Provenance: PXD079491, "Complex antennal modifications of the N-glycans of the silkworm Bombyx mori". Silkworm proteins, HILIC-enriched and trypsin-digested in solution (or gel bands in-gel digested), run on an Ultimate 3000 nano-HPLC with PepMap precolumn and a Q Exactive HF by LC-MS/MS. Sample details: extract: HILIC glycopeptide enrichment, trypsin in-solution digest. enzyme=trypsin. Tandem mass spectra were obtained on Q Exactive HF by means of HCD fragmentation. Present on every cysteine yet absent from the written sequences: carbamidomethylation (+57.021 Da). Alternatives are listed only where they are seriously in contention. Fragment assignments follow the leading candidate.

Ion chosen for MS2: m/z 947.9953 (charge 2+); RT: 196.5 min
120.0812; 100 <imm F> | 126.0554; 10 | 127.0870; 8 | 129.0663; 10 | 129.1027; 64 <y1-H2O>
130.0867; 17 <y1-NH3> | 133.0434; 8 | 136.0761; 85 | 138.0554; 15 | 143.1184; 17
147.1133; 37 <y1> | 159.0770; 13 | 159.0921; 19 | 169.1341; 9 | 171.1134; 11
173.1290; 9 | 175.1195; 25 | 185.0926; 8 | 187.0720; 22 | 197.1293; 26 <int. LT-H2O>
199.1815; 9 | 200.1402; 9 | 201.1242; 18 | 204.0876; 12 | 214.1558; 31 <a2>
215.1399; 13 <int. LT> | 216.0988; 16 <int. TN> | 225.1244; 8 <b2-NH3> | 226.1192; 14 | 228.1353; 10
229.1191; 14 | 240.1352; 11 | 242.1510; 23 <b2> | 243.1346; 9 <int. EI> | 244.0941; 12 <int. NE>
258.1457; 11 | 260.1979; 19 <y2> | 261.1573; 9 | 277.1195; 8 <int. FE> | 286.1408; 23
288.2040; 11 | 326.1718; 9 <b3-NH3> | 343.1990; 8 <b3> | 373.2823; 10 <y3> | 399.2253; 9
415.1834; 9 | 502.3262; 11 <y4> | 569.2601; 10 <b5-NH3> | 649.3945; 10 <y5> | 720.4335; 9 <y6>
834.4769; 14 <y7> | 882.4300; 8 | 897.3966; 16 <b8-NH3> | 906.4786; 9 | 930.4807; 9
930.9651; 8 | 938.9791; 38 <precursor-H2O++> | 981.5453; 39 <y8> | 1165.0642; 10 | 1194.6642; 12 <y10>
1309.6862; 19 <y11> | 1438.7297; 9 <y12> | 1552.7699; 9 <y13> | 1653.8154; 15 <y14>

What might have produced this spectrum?
QLTNEDNVFNAFEILK (0.99)